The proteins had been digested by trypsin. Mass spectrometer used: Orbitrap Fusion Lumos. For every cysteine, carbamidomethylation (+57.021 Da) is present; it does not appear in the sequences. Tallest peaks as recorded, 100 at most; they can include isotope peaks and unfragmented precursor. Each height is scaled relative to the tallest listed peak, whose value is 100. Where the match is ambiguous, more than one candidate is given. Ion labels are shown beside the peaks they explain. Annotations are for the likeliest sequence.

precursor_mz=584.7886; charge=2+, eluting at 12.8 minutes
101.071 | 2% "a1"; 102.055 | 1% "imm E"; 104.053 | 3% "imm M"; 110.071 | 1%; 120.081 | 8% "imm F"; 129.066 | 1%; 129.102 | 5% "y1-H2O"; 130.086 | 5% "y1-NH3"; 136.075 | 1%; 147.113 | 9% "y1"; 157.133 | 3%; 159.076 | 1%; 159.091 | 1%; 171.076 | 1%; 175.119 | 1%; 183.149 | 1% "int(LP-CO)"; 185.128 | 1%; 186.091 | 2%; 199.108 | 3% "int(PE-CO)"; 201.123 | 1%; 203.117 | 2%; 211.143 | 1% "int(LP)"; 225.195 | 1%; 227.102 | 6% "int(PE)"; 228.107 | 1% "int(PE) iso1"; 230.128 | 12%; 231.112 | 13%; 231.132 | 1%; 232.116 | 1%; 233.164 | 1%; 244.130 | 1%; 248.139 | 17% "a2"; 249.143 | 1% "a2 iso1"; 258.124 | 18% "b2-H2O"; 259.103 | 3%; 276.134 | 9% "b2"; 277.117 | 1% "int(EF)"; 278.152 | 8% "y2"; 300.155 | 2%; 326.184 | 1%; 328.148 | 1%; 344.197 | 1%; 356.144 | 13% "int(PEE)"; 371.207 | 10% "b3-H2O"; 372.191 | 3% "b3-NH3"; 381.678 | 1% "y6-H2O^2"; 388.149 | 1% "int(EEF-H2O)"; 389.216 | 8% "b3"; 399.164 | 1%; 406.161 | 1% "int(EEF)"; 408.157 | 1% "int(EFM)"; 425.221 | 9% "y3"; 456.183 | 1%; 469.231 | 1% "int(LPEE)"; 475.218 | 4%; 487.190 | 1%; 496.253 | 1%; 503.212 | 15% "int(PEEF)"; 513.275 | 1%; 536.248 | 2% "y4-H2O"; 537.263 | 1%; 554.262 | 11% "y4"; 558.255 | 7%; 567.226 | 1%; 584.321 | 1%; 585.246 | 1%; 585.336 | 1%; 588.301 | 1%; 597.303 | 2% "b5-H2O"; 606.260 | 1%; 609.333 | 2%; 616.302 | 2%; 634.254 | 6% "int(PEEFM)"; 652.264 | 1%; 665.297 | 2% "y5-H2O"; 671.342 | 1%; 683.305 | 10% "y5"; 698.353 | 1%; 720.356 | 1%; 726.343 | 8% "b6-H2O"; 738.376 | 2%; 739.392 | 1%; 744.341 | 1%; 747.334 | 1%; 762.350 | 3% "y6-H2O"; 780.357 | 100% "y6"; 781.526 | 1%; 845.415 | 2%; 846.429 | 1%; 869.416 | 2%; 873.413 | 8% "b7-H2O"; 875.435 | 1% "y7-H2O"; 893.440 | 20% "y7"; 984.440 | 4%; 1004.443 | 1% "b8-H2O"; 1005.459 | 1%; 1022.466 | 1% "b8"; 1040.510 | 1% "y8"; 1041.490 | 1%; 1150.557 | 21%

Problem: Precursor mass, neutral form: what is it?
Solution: From (m/z − 1.00728) × 2 we get 1167.563 Da.

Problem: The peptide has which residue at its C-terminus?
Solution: Lysine, K.

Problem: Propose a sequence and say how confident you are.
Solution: QFLPEEFMK 0.99

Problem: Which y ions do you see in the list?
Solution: y1, y2, y3, y4, y5, y6, y7 and y8.